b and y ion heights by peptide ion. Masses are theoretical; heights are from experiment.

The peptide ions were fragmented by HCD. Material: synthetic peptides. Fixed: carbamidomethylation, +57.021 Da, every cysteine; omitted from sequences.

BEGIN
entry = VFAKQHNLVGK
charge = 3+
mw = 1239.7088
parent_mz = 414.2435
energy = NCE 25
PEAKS
147.113 (rel. 0.04) [y1+]  204.134 (rel. 0.17) [y2+]  247.144 (rel. 0.13) [b2+]  303.203 (rel. 0.08) [y3+]  318.181 (rel. 0.01) [b3+]  334.198 (rel. 0.02) [y6++]
356.200 (rel. 0.03) [b6++]  398.227 (rel. 0.02) [y7++]  413.222 (rel. 0.08) [b7++]  416.287 (rel. 0.05) [y4+]  446.276 (rel. 0.01) [b4+]  462.275 (rel. 0.16) [y8++]
469.764 (rel. 0.05) [b8++]  497.793 (rel. 1.00) [y9++]  519.298 (rel. 0.01) [b9++]  530.330 (rel. 0.08) [y5+]  547.809 (rel. 0.01) [b10++]  571.327 (rel. 1.00) [y10++]
574.335 (rel. 0.01) [b5+]  667.389 (rel. 0.08) [y6+]  711.394 (rel. 0.01) [b6+]  795.447 (rel. 0.09) [y7+]  923.542 (rel. 0.02) [y8+]  938.521 (rel. 0.05) [b8+]
994.579 (rel. 0.01) [y9+]
END

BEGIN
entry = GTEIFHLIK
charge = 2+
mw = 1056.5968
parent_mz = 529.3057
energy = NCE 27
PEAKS
147.113 (rel. 0.42) [y1+]  159.076 (rel. 0.39) [b2+]  260.197 (rel. 0.21) [y2+]  288.119 (rel. 0.41) [b3+]  329.208 (rel. 0.01) [y5++]  373.281 (rel. 0.18) [y3+]
385.750 (rel. 0.07) [y6++]  401.203 (rel. 0.10) [b4+]  450.271 (rel. 0.43) [y7++]  500.795 (rel. 0.28) [y8++]  510.340 (rel. 0.30) [y4+]  548.271 (rel. 0.02) [b5+]
657.408 (rel. 1.00) [y5+]  685.330 (rel. 0.11) [b6+]  770.492 (rel. 0.74) [y6+]  798.414 (rel. 0.29) [b7+]  899.535 (rel. 0.76) [y7+]  911.499 (rel. 0.28) [b8+]
END

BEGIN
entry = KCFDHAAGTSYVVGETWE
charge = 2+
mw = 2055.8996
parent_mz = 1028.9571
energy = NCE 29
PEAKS
148.060 (rel. 0.16) [y1+]  334.140 (rel. 0.96) [y2+]  435.187 (rel. 0.35) [y3+]  436.201 (rel. 0.14) [b3+]  538.235 (rel. 0.18) [b10++]  619.767 (rel. 0.44) [b11++]
669.301 (rel. 1.00) [b12++]  688.287 (rel. 0.31) [b5+]  718.835 (rel. 0.57) [b13++]  720.320 (rel. 0.28) [y6+]  747.346 (rel. 0.28) [b14++]  759.324 (rel. 0.22) [b6+]
811.867 (rel. 0.45) [b15++]  830.361 (rel. 0.44) [b7+]  862.391 (rel. 0.45) [b16++]  1238.526 (rel. 0.28) [b11+]  1337.594 (rel. 0.39) [b12+]  1436.663 (rel. 0.38) [b13+]
END

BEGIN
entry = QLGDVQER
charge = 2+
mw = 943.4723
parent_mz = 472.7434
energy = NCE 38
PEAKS
175.119 (rel. 0.77) [y1+]  242.150 (rel. 0.10) [b2+]  304.162 (rel. 0.10) [y2+]  432.220 (rel. 0.36) [y3+]  531.289 (rel. 0.64) [y4+]  646.315 (rel. 0.23) [y5+]
703.337 (rel. 1.00) [y6+]  816.421 (rel. 0.19) [y7+]
END

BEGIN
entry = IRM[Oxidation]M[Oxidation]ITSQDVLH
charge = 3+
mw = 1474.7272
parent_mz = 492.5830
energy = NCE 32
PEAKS
156.077 (rel. 1.00) [y1+]  209.118 (rel. 0.15) [b3++]  269.161 (rel. 0.48) [y2+]  270.192 (rel. 0.07) [b2+]  282.635 (rel. 0.43) [b4++]  306.161 (rel. 0.02) [y5++]
339.177 (rel. 0.03) [b5++]  349.677 (rel. 0.02) [y6++]  368.229 (rel. 0.12) [y3+]  389.701 (rel. 0.18) [b6++]  400.201 (rel. 0.02) [y7++]  417.228 (rel. 0.28) [b3+]
483.256 (rel. 0.24) [y4+]  564.263 (rel. 0.49) [b4+]  611.315 (rel. 0.10) [y5+]  677.347 (rel. 0.18) [b5+]  681.829 (rel. 0.02) [y11++]  698.347 (rel. 0.48) [y6+]
778.395 (rel. 0.05) [b6+]  799.394 (rel. 0.25) [y7+]  865.427 (rel. 0.02) [b7+]  912.479 (rel. 0.01) [y8+]
END

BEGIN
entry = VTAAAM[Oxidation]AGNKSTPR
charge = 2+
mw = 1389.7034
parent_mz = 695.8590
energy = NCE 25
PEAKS
272.172 (rel. 0.30) [y2+]  343.198 (rel. 0.15) [b4+]  373.219 (rel. 0.08) [y3+]  414.235 (rel. 0.15) [b5+]  460.251 (rel. 0.21) [y4+]  489.245 (rel. 0.05) [y9++]
524.764 (rel. 0.15) [y10++]  560.277 (rel. 0.50) [b12++]  560.282 (rel. 0.50) [y11++]  561.270 (rel. 0.07) [b6+]  595.801 (rel. 1.00) [y12++]  632.307 (rel. 0.07) [b7+]
646.325 (rel. 0.38) [y13++]  702.389 (rel. 0.05) [y6+]  759.411 (rel. 0.38) [y7+]  830.448 (rel. 0.44) [y8+]  931.467 (rel. 0.08) [b10+]  977.483 (rel. 0.31) [y9+]
1018.499 (rel. 0.06) [b11+]  1048.520 (rel. 0.43) [y10+]  1119.546 (rel. 0.28) [b12+]  1119.557 (rel. 0.28) [y11+]  1190.595 (rel. 0.07) [y12+]
END